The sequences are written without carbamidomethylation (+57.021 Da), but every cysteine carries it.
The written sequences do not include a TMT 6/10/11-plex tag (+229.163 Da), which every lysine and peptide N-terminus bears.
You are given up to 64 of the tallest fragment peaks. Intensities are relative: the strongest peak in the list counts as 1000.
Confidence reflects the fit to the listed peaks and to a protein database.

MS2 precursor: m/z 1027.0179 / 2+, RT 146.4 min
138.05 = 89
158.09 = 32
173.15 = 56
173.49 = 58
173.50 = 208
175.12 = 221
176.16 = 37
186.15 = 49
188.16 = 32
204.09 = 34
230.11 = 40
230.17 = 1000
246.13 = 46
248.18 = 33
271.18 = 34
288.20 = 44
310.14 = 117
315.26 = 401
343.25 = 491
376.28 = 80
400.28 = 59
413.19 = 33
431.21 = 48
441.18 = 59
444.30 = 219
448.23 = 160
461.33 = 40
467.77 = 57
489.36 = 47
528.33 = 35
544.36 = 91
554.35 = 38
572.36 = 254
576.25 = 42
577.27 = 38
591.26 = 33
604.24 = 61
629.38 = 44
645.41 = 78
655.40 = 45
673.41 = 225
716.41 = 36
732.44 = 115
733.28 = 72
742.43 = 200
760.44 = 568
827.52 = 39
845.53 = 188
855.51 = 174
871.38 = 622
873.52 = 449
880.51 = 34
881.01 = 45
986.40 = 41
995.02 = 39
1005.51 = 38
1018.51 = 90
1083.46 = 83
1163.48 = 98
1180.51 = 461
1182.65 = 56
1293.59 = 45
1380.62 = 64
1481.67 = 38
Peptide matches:
- ITQTSLPPDMYECLR, probability 0.99
PTMs: only the fixed ones
Molecular formula: C86[13C]4H146N21[15N]O28S2
Calculated monoisotopic mass: 2052.0223 Da
Precursor mass error: -0.5 ppm
Explained intensity: 84%
Bonds covered: 13 of 14
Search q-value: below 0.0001
Neutral mass: 2052.021 Da
Order not fixed by the main ion series: M10-Y11
Peak identities:
158.09 y1-NH3
175.12 y1
230.11 int TQ
230.17 whole tag
271.18 y2-NH3
288.20 y2
310.14 int PPD
315.26 a1
343.25 b1
431.21 y3-NH3
441.18 int PPDM
444.30 b2
448.23 y3
544.36 a3
554.35 b3-H2O
572.36 b3
577.27 y4
604.24 int PPDMY
645.41 a4
655.40 b4-H2O
673.41 b4
732.44 a5
733.28 int PPDMYE
742.43 b5-H2O
760.44 b5
845.53 a6
855.51 b6-H2O
871.38 y6
873.52 b6
986.40 y7
1018.51 parent-NH3++
1083.46 y8
1163.48 y9-NH3
1180.51 y9
1182.65 b9
1293.59 y10
1380.62 y11
1481.67 y12

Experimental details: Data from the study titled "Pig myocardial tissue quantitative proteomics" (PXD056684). The sample material stems from Sus scrofa domesticus. Sample details: strain: Large White; material: myocardial tissue. Proteins were proteolysed with trypsin. Instrument = Orbitrap Fusion; fragmentation = HCD.